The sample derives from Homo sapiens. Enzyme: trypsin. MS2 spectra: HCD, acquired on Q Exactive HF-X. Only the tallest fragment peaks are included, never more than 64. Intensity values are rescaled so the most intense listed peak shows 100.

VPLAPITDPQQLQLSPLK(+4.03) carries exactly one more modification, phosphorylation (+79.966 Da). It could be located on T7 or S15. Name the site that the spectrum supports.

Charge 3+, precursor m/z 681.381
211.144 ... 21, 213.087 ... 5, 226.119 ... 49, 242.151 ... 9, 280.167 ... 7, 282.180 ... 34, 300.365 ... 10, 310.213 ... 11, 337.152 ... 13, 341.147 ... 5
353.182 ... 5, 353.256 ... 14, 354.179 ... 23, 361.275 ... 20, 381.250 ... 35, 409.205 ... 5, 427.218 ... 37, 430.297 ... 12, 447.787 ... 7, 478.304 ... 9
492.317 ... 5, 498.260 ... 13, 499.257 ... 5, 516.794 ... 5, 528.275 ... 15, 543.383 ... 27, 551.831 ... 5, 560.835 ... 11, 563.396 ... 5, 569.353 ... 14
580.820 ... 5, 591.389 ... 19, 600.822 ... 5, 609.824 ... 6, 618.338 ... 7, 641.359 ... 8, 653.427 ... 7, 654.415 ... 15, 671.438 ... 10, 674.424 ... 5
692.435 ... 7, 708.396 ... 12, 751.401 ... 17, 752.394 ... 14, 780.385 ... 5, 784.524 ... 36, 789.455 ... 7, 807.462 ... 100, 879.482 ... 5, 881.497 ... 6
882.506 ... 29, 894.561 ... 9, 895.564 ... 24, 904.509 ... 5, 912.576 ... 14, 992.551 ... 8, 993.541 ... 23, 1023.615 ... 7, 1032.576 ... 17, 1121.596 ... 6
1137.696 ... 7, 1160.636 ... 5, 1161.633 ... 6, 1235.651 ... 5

Assigned site S15: VPLAPITDPQQLQLS(+79.97)PLK(+4.03). Supporting ion data: b8 at 807.462, y7 at 882.506 and b10 at 1032.576. Fit: S15, not T7.

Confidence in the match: 0.95
Fragment ions: y3 361.28 | y4 528.28 | y5 641.36 | y7 882.51 | y10++ 618.34 | b3 310.21 | b4 381.25 | b5 478.30 | b6 591.39 | b7 692.44 | b8 807.46 | b9 904.51 | b10 1032.58 | b11 1160.64 | y4-H3PO4 430.30 | y5-H3PO4 543.38 | y6-H3PO4 671.44 | y6-H2O 751.40 | y6-NH3 752.39 | y7-H3PO4 784.52 | y8-H3PO4 912.58 | y8-H2O 992.55 | y8-NH3 993.54 | y9-NH3 1121.60 | y10-H3PO4 1137.70 | y10-H3PO4++ 569.35 | y10-NH3++ 609.82 | b7-H2O 674.42 | b8-H2O 789.46 | a4 353.26 | a6 563.40 | internal-PL 211.14 | internal-DP 213.09 | internal-PQ 226.12 | internal-QL 242.15 | internal-PLA 282.18 | internal-DPQ 341.15 | internal-PQQ 354.18 | internal-PITD 427.22 | internal-PLAPI 492.32 | b11 isotope 1161.63